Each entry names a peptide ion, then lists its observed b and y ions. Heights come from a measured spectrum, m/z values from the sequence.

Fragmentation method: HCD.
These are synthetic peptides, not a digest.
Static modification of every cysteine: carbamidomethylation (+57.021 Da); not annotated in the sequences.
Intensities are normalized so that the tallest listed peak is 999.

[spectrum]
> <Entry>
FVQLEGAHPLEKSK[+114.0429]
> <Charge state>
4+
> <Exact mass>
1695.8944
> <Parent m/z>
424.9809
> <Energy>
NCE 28
peak_mz RA Ion
247.144 350 b2
261.156 40 y1
375.203 759 b3
408.235 220 y6 2+
476.283 150 y3
476.764 210 y7 2+
488.287 140 b4
512.283 190 y8 2+
517.283 60 y13 3+
540.793 999 y9 2+
605.325 500 y4
661.857 130 y11 2+
718.409 100 y5
815.462 869 y6

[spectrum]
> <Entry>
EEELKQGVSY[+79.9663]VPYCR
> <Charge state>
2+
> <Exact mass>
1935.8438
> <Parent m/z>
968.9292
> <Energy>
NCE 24
peak_mz RA Ion
175.119 70 y1
259.092 20 b2
335.150 100 y2
388.135 180 b3
501.219 170 b4
595.266 999 y4
629.314 40 b5
694.334 190 y5
718.823 280 y11 2+
757.373 220 b6
775.365 250 y12 2+
814.394 20 b7
839.887 160 y13 2+
904.408 40 y14 2+
913.463 150 b8
937.364 80 y6
1000.495 30 b9
1024.396 509 y7
1123.464 80 y8
1180.486 519 y9
1308.544 100 y10
1342.593 290 b11
1436.639 40 y11

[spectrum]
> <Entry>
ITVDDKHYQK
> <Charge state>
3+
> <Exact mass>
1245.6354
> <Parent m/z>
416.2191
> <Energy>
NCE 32
peak_mz RA Ion
147.113 340 y1
215.139 270 b2
275.171 160 y2
288.150 50 y4 2+
352.198 160 y5 2+
409.711 320 y6 2+
438.235 350 y3
467.225 559 y7 2+
516.759 599 y8 2+
544.261 60 b5
567.283 569 y9 2+
575.294 549 y4
703.389 290 y5
818.416 240 y6
933.442 999 y7
1032.511 30 y8

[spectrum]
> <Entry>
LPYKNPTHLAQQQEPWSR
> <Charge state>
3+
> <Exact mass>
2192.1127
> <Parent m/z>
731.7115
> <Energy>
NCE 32
peak_mz RA Ion
175.119 262 y1
211.144 285 b2
262.151 95 y2
374.207 71 b3
448.230 48 y3
476.256 333 b8 2+
502.302 48 b4
532.798 119 b9 2+
545.283 999 y4
568.317 143 b10 2+
616.345 71 b5
632.346 95 b11 2+
674.326 309 y5
690.344 214 y11 2+
696.375 119 b12 2+
740.868 71 y12 2+
789.395 380 y13 2+
802.384 404 y6
824.926 48 b14 2+
846.416 333 y14 2+
910.464 238 y15 2+
930.443 380 y7
951.505 119 b8
991.995 309 y16 2+
1040.522 190 y17 2+
1058.501 452 y8
1064.589 48 b9
1129.538 738 y9
1242.623 262 y10
1379.682 95 y11
1577.782 95 y13

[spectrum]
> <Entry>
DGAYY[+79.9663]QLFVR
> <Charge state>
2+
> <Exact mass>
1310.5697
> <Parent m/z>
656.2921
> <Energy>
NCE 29
peak_mz RA Ion
173.056 370 b2
175.119 250 y1
244.093 450 b3
274.187 200 y2
407.156 50 b4
421.256 440 y3
534.340 280 y4
534.749 849 y7 2+
570.268 190 y8 2+
650.186 50 b5
662.398 460 y5
778.244 30 b6
891.328 40 b7
905.428 999 y6
1038.397 20 b8
1068.491 679 y7
1139.529 40 y8

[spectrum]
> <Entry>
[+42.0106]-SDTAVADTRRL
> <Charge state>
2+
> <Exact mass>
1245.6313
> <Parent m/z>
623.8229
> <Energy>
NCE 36
peak_mz RA Ion
245.077 64 b2
288.203 118 y2
330.693 54 y5 2+
346.124 494 b3
366.212 75 y6 2+
415.746 107 y7 2+
417.162 419 b4
451.264 129 y8 2+
501.788 999 y9 2+
516.230 129 b5
545.352 193 y4
558.276 258 b10 2+
559.302 86 y10 2+
660.379 32 y5
731.416 86 y6
830.484 54 y7
901.521 43 y8
959.443 43 b9

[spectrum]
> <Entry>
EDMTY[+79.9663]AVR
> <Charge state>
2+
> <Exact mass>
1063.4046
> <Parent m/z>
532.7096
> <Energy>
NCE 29
peak_mz RA Ion
175.119 200 y1
245.077 190 b2
274.187 120 y2
345.155 350 y5 2+
345.224 330 y3
376.117 20 b3
410.675 330 y6 2+
588.254 769 y4
689.302 999 y5
820.342 350 y6
935.369 80 y7

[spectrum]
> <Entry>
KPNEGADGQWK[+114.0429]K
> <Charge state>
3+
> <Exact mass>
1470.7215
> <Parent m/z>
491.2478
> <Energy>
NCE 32
peak_mz RA Ion
147.113 370 y1
226.155 178 b2
263.635 96 b5 2+
340.198 82 b3
352.198 151 y4 2+
356.667 110 b7 2+
385.177 110 b8 2+
389.251 260 y2
469.241 137 b4
526.262 588 b5
575.330 438 y3
597.299 999 b6
663.315 205 b11 2+
703.389 287 y4
712.326 849 b7
760.410 96 y5
769.348 520 b8
875.437 96 y6
897.406 328 b9
1083.485 219 b10

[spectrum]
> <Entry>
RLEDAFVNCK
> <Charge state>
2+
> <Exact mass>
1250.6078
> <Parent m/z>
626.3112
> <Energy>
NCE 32
peak_mz RA Ion
147.113 390 y1
270.192 20 b2
307.143 949 y2
366.687 30 b6 2+
399.235 90 b3
416.222 40 b7 2+
421.186 549 y3
473.243 20 b8 2+
514.262 639 b4
520.255 140 y4
553.258 90 b9 2+
585.299 340 b5
667.323 50 y5
732.367 979 b6
738.360 210 y6
831.436 999 b7
853.387 30 y7
945.479 889 b8
982.430 10 y8
1095.514 40 y9
1105.510 200 b9